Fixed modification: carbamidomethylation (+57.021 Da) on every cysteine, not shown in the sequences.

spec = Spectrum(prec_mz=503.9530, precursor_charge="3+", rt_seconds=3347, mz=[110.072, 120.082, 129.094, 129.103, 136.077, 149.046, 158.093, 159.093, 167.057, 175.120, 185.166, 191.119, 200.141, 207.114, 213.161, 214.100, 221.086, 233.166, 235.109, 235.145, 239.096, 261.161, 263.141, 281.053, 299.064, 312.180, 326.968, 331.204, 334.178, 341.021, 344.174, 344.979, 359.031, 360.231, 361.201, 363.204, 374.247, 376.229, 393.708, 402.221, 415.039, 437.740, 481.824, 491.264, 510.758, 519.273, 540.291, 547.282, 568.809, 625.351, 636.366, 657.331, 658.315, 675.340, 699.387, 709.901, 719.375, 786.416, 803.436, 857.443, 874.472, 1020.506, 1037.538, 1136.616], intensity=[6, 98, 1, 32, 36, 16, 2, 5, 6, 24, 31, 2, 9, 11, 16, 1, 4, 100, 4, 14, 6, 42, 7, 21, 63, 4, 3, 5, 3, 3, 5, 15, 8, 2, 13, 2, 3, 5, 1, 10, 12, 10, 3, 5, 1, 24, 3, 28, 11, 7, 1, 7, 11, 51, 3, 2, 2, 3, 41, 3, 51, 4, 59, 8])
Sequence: LFLVYAKQWWR (confidence 99%)
Mods: none
Calculated mass: 1508.8292 Da
Precursor mass error: +5.2 ppm
Matched intensity: 77%
Cleavages seen: 9 of 10
Protein: Centrosomal protein of 76 kDa (CEP76, Q8TAP6)
Identified fragments:
* 175.120 = y1
* 361.201 = y2
* 547.282 = y3
* 675.340 = y4
* 803.436 = y5
* 402.221 = y5^2+
* 874.472 = y6
* 437.740 = y6^2+
* 1037.538 = y7
* 519.273 = y7^2+
* 1136.616 = y8
* 568.809 = y8^2+
* 625.351 = y9^2+
* 261.161 = b2
* 374.247 = b3
* 158.093 = y1-NH3
* 344.174 = y2-NH3
* 657.331 = y4-H2O
* 658.315 = y4-NH3
* 786.416 = y5-NH3
* 393.708 = y5-NH3^2+
* 857.443 = y6-NH3
* 1020.506 = y7-NH3
* 510.758 = y7-NH3^2+
* 233.166 = a2
* 185.166 = int LV-CO
* 200.141 = int AK
* 207.114 = int YA-CO
* 213.161 = int LV
* 235.109 = int YA
* 235.145 = int VY-CO
* 263.141 = int VY
* 334.178 = int VYA
* 360.231 = int FLV
* 363.204 = int YAK
* 491.264 = int YAKQ
* 120.082 = Imm-F
* 136.077 = Imm-Y
* 159.093 = Imm-W

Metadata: The sample originates from Homo sapiens. The proteins were cleaved with trypsin. Fragmentation was carried out by HCD.